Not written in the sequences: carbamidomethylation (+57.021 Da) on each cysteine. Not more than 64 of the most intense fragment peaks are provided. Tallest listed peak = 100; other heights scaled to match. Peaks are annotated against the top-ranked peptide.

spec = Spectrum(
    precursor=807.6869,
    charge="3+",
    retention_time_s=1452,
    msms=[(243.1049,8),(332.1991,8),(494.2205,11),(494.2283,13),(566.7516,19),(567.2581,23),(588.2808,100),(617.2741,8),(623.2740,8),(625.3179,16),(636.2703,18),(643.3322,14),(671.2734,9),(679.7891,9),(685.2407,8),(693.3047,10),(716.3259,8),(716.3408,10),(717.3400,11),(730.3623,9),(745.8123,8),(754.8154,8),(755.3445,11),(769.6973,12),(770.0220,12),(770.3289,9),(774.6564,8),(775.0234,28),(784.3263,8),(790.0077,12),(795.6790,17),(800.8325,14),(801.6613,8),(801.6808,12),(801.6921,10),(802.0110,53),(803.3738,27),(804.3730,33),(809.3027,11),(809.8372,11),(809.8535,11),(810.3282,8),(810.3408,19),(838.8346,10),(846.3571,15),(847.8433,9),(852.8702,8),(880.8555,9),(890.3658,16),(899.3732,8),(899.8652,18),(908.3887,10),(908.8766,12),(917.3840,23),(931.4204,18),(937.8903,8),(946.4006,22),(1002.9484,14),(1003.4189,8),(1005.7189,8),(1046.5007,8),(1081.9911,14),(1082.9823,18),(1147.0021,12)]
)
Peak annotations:
mz,ion
588.28,y5
802.01,parent-17(3+)
804.37,b16-98(2+)
775.02,parent-98(3+)
803.37,y7
917.38,b17(2+)
567.26,y10(2+) M+1
946.40,y17(2+)
566.75,y10(2+)
810.34,b15(2+) M+1
636.27,b12-18(2+)
931.42,y8
625.32,b6-18
846.36,y15(2+)
1002.95,y18(2+)
800.83,b15-18(2+)
643.33,b6
1081.99,y20(2+)
908.88,b17-17(2+)
801.68,parent-18(3+)
809.84,b15(2+)
716.34,y6
908.39,b17-18(2+)
679.79,b13-18(2+)
730.36,b7
880.86,y16-18(2+)
745.81,b14(2+)
617.27,y11(2+)
937.89,y17-17(2+)
Plausible peptides:
  EEASLLSHS(ph)PGTSNQSQPCSPK 70%
  EEASLLSHSPGTS(ph)NQSQPCSPK 20%
  EEASLLSHSPGT(ph)SNQSQPCSPK 10%
Species: Homo sapiens

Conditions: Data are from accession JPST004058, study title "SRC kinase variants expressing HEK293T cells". The sample material stems from Homo sapiens. Recorded for this sample: strain: HEK293T; material: cell lysate; extract: TiO2 phosphopeptide enrichment. Cleavage enzyme: trypsin.